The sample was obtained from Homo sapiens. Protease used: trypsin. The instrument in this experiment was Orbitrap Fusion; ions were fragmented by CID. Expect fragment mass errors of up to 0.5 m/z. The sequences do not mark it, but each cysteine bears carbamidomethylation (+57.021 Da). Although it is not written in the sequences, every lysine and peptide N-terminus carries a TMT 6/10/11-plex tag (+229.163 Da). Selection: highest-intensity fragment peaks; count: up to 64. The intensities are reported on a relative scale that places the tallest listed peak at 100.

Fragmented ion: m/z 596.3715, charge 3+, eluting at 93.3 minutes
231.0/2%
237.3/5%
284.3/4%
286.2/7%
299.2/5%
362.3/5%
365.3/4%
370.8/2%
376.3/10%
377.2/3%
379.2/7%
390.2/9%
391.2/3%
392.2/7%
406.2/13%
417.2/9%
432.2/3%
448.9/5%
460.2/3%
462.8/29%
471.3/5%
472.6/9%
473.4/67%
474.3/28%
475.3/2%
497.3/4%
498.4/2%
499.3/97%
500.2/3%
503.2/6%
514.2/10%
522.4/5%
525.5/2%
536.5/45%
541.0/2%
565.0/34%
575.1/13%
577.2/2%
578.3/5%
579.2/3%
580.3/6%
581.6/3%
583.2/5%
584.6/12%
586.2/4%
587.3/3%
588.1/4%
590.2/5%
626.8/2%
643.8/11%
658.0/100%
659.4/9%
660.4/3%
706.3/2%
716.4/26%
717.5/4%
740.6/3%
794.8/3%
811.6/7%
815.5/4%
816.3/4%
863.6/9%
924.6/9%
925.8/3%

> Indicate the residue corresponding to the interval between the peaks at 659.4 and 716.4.
It works out to 57.0, which fits glycine (G) (residue mass 57.0).

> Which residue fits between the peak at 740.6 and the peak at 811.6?
The interval measures 71.0 and matches alanine (A), residue mass 71.0.

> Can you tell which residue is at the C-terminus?
K (lysine).

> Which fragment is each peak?
376.3 [y(1)+ +K], 473.4 [y(2)+ +P], 659.4 [y(4)+ +GE], 716.4 [y(5)+ +G], 863.6 [y(6)+ +F], 432.2 [y(6)++], 740.6 [b(5)+], 811.6 [b(6)+ +A], 406.2 [b(6)++], 924.6 [b(7)+ +L], 462.8 [b(7)++], 536.5 [b(8)++ +F], 565.0 [b(9)++ +G], 658.0 [b(11)++ +GE], 584.6 [b(10)-H2O++], 377.2 [y(1)+ isotope], 474.3 [y(2)+ isotope], 660.4 [y(4)+ isotope], 717.5 [y(5)+ isotope], 925.8 [b(7)+ isotope]

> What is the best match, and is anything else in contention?
#1 RGLALALFGGEPK [99%]

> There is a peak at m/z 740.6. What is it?
At m/z 740.6 the ion is b(5)+, which denotes the first 5 residues (RGLAL), charge 1+.

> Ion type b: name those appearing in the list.
b5, b6, b7, b8, b9 and b11.

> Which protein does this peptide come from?
DNA replication licensing factor MCM2 (MCM2, P49736), residues 493 to 505.